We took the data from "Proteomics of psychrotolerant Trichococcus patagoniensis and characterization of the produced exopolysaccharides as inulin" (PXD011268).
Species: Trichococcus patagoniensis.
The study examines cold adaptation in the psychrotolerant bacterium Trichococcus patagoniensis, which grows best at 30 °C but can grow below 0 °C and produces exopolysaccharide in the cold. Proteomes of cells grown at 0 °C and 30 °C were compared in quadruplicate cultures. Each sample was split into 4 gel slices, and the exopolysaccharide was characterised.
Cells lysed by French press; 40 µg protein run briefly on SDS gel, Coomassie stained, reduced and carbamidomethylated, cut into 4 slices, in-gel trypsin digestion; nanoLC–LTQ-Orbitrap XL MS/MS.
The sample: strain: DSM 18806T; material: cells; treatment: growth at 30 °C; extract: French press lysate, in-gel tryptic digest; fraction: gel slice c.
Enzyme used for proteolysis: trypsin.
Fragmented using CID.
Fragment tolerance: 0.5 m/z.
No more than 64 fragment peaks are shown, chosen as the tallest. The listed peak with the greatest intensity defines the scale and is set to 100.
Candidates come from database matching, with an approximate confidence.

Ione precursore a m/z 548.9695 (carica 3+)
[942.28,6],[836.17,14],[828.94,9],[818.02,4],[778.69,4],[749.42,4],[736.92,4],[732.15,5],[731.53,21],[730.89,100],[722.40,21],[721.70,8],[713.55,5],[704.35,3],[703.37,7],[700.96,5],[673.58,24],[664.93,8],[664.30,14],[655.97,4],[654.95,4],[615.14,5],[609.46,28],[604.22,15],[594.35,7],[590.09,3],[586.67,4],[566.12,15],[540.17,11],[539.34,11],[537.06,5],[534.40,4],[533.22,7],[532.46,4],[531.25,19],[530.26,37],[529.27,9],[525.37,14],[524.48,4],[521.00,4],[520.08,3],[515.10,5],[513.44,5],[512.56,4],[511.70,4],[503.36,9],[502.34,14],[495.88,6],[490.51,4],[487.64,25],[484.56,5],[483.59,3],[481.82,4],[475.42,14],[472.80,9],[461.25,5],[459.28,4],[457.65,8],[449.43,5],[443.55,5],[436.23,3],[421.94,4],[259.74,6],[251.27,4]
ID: ALDQSADKIVETAKR
Confidence in the match: 0.99
Modifications: none | Formula: C69H121N21O25 | Precursor error: +1.5 ppm | Share of listed intensity explained: 50% | Cleavages seen: 10 of 14 | Species: Trichococcus patagoniensis | Order not shown by the fragments: K8-I9, T12-R15
Fragment annotation: 475.42 -> y4 | 604.22 -> y5 | 703.37 -> y6 | 472.80 -> y8 2+ | 530.26 -> y9 2+ | 566.12 -> y10 2+ | 609.46 -> y11 2+ | 673.58 -> y12 2+ | 730.89 -> y13 2+ | 487.64 -> y13 3+ | 525.37 -> y14 3+ | 515.10 -> b5 | 942.28 -> b9 | 664.30 -> y12-H2O 2+ | 704.35 -> y6 iso1